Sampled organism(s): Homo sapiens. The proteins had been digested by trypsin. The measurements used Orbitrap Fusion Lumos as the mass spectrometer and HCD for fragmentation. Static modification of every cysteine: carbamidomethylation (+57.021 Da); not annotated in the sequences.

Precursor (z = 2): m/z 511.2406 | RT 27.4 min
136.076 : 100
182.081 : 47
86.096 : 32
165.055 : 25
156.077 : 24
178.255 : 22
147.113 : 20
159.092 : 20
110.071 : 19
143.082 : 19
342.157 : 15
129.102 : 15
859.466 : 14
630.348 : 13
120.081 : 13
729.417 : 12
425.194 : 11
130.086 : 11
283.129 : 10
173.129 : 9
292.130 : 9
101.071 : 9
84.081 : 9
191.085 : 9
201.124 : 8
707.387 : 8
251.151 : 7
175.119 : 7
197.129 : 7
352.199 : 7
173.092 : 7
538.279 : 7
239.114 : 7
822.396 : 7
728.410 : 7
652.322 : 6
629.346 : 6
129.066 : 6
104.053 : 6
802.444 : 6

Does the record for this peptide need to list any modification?
None.

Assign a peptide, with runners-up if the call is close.
WTHLGGSTY [high]

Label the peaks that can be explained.
136.076: immonium Y
182.081: y1
86.096: immonium L/I
159.092: immonium W
110.071: immonium H
425.194: b3
283.129: y2
251.151: int(HL)
352.199: int(THL)
538.279: b4
239.114: int(TH)
822.396: b8-H2O
652.322: b6